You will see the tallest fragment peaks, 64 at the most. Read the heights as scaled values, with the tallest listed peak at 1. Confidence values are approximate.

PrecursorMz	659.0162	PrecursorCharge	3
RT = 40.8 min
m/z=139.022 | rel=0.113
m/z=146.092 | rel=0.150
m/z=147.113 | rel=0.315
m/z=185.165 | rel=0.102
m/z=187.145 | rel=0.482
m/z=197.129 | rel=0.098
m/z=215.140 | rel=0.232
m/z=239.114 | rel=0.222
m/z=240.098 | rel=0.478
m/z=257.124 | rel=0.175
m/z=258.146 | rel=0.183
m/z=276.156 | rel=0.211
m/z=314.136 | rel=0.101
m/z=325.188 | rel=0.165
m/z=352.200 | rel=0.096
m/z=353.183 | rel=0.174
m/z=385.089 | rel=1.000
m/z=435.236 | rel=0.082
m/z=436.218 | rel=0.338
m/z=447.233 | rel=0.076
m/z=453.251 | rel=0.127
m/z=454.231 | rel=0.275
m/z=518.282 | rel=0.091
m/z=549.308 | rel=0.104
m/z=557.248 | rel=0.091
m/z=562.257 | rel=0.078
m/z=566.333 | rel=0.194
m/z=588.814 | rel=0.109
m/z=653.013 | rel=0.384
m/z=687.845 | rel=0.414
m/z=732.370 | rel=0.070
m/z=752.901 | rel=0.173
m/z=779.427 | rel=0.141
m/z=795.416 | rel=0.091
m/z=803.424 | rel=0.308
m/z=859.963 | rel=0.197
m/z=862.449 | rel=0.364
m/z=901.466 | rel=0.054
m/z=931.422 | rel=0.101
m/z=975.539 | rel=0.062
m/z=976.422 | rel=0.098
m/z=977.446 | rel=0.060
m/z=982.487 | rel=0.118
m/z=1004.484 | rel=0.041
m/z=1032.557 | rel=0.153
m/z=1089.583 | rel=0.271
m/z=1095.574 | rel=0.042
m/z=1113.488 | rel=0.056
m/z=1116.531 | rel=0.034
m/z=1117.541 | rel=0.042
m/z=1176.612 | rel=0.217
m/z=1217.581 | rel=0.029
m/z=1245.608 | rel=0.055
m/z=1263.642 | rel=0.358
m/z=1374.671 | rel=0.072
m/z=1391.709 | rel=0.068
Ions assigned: 147.113 (y1 +K), 276.156 (y2 +E), 518.282 (y4 +EI), 862.449 (y7 +SKE), 975.539 (y8 +L), 1032.557 (y9 +G), 1089.583 (y10 +G), 1176.612 (y11 +S), 588.814 (y11^2+), 1263.642 (y12 +S), 1391.709 (y13 +Q), 752.901 (y14^2+ +I), 803.424 (y15^2+ +T), 859.963 (y16^2+ +I), 257.124 (b2 +QQ), 258.146 (y2-H2O), 1374.671 (y13-NH3), 687.845 (y13-NH3^2+), 239.114 (b2-H2O), 240.098 (b2-NH3), 352.200 (b3-H2O), 353.183 (b3-NH3), 453.251 (b4-H2O), 454.231 (b4-NH3), 566.333 (b5-H2O), 982.487 (b10-H2O), 1095.574 (b11-H2O), 653.013 (parent-H2O^3+), 187.145 (internal-IT-CO), 197.129 (internal-IT-H2O), 215.140 (internal-IT)
Likeliest peptide: QQITIQSSGGLSKEEIEK
Chance of being right: 0.99
Not ruled out: -
PTMs: none; Formula: C83H143N23O32; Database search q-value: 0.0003; Order not shown by the fragments: S12-E14, E15-I16

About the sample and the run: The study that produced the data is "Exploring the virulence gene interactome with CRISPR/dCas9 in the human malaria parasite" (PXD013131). The sample was sourced from Plasmodium falciparum 3D7. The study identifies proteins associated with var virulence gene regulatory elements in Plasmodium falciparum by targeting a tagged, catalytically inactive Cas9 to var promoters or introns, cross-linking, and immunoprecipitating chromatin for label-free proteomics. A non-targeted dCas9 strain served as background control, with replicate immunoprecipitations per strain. The sample: strain: 3D7. The enzyme used for digestion was trypsin. Acquisition: HCD on Q Exactive HF-X.